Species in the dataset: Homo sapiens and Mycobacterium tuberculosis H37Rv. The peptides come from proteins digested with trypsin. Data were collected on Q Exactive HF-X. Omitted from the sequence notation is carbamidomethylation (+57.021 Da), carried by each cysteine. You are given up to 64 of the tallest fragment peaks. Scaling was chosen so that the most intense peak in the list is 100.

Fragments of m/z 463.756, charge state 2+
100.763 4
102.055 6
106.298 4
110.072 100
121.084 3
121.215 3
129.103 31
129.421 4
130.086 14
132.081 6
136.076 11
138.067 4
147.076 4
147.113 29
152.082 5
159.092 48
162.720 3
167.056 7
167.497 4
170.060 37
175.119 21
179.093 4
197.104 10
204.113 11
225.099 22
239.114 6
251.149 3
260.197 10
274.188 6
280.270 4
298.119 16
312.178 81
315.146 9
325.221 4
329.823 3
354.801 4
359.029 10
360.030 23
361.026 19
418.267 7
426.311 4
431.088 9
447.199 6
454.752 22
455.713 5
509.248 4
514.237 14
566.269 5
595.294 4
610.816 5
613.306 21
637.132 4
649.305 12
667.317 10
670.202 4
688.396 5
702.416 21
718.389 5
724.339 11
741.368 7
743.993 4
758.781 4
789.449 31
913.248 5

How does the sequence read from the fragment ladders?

The precursor appears at m/z 463.756 with charge 2+; its neutral mass is 925.497 Da.

The y series goes from the C-terminus, and its starting value is water plus a proton (19.018):
y1 147.113: +128.095 = K
y2 260.197: +113.084 = L/I
y4 418.267: +158.070 = a gap that fits A + S, or G + T (order open)
y? 702.416: +284.149 = a gap that fits Q + R (order open)
y? 789.449: +87.033 = S
Spacing between the final y ion and MH+: 137.06 = H

b series, reading in from the N-terminus, initial value a proton (1.007):
b2 225.099: +224.092 = a gap that fits H + S (order open)
b? 509.248: +284.149 = a gap that fits Q + R (order open)
b? 566.269: +57.021 = G
b? 667.317: +101.048 = T
From the final b ion to the whole peptide (MH+ minus water): 241.18 = a gap that fits K + L/I (order open)

So far the sequence reads HS<284.149>GTLK, with masses in place of the unread parts. I and L are not distinguished.

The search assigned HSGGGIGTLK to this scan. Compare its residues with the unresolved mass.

GGGI weighs 284.148, for the gap of 284.149.
The whole peptide comes to 925.498 Da, against 925.497 measured.

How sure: confident, 99%
Explained peaks: 110.072 is immonium H; 129.103 is y1-H2O; 130.086 is y1-NH3; 147.113 is y1; 197.104 is a2; 225.099 is b2; 260.197 is y2; 418.267 is y4; 454.752 is precursor-H2O^2+; 509.248 is b6; 566.269 is b7; 649.305 is b8-H2O; 667.317 is b8; 702.416 is y8; 789.449 is y9